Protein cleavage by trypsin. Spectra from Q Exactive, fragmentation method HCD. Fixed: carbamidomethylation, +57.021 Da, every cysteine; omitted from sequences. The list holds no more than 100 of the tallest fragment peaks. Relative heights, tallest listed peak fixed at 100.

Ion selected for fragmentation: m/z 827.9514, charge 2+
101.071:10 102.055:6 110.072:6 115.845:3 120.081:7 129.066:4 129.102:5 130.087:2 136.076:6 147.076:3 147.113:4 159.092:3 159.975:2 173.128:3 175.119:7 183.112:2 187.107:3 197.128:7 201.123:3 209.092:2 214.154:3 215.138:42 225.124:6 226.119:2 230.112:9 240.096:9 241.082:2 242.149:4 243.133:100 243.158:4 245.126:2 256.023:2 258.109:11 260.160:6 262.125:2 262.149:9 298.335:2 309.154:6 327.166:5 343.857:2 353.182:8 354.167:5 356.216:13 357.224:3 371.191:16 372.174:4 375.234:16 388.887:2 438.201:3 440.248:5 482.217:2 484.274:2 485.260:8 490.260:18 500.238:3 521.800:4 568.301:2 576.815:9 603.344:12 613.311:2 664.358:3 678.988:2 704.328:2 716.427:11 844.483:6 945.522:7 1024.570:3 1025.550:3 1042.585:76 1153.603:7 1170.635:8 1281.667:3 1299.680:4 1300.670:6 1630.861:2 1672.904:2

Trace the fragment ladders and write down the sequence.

The precursor ion at m/z 827.9514 carries charge 2+, so its neutral mass is 1653.888 Da.

For the y series, read from the C-terminus and start from water plus a proton (19.018):
y1 175.119: +156.101 = R
y2 262.149: +87.030 = S
y3 375.234: +113.085 = L/I
y4 490.260: +115.026 = D
y5 603.344: +113.084 = L/I
y6 716.427: +113.083 = L/I
y7 844.483: +128.056 = Q
y8 945.522: +101.039 = T
y9 1042.585: +97.063 = P
y10 1170.635: +128.050 = Q
y11 1299.680: +129.045 = E
Gap from the last y ion to MH+: 355.22 = a gap of unknown composition

From a start of one proton (1.007), the b ions read from the N-terminal end:
b2 243.133: +242.126 = a gap (could be E + L/I, or K + N, in either order)
b3 356.216: +113.083 = L/I
b4 485.260: +129.044 = E
b5 613.311: +128.051 = Q

Reading, N- to C-terminus: [242.126 Da]LEQPTQLLDLSR (unresolved stretches are given as masses). Any L could be I.

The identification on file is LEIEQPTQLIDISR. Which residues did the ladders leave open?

242.126 Da is LE, whose residues add up to 242.127.
The whole peptide comes to 1653.894 Da, against 1653.888 measured.

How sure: 99%
Explained peaks:
101.07  immonium Q
102.06  immonium E
173.13  internal IS-CO
175.12  y1
183.11  internal IS-H2O
201.12  internal IS
214.15  internal QL-CO
215.14  a2
225.12  b2-H2O
226.12  internal QP
230.11  internal TQ
240.10  internal EQ-H2O
242.15  internal QL
243.13  b2
245.13  y2-NH3
258.11  internal EQ
262.15  y2
309.15  internal QPT-H2O
327.17  internal QPT
353.18  internal IEQ-H2O
354.17  internal EIE-H2O
356.22  b3
357.22  y3-H2O
371.19  internal IEQ
372.17  internal EIE
375.23  y3
440.25  internal PTQL
485.26  b4
490.26  y4
521.80  y9^2+
576.82  y10-H2O^2+
603.34  y5
613.31  b5
716.43  y6
844.48  y7
945.52  y8
1024.57  y9-H2O
1025.55  y9-NH3
1042.59  y9
1153.60  y10-NH3
1170.64  y10
1281.67  y11-H2O
1299.68  y11